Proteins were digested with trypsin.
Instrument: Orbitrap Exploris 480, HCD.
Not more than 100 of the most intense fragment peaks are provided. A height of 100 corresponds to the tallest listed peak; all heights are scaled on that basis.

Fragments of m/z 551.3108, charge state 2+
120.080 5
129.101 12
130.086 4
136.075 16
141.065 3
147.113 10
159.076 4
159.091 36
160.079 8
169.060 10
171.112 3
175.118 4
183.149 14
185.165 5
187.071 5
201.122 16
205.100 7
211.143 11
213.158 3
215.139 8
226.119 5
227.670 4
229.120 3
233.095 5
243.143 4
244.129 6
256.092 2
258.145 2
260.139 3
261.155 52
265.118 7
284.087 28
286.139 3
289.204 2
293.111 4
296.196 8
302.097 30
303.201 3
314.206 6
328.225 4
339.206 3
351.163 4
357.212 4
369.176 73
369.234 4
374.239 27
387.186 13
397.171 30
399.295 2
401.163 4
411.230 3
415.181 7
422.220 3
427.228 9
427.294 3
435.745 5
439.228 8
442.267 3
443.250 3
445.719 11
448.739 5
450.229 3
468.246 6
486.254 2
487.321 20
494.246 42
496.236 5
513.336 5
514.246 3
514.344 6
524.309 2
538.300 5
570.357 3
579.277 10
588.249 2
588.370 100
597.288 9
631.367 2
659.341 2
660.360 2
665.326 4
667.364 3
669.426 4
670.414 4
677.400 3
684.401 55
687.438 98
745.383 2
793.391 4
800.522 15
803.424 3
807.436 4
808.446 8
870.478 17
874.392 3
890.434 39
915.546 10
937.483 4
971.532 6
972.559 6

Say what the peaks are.
147.113 [y1]; 261.155 [y2]; 374.239 [y3]; 487.321 [y4]; 588.370 [y5]; 687.438 [y6]; 800.522 [y7]; 915.546 [y8]; 187.071 [b2]; 302.097 [b3]; 415.181 [b4]; 514.246 [b5]; 129.101 [y1-H2O]; 130.086 [y1-NH3]; 243.143 [y2-H2O]; 244.129 [y2-NH3]; 357.212 [y3-NH3]; 570.357 [y5-H2O]; 669.426 [y6-H2O]; 670.414 [y6-NH3]; 169.060 [b2-H2O]; 284.087 [b3-H2O]; 397.171 [b4-H2O]; 496.236 [b5-H2O]; 597.288 [b6-H2O]; 159.076 [a2]; 387.186 [a4]; 486.254 [a5]; 185.165 [internal IV-CO]; 201.122 [internal VT]; 213.158 [internal IV]; 215.139 [internal TL]; 229.120 [internal DI]; 286.139 [internal GDI]; 296.196 [internal IVT-H2O]; 314.206 [internal IVT]; 442.267 [internal TLIN]

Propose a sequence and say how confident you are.
EGDIVTLINK
ID confidence: 99%

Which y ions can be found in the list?
y1, y2, y3, y4, y5, y6, y7 and y8.

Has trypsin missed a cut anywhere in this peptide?
Zero missed sites.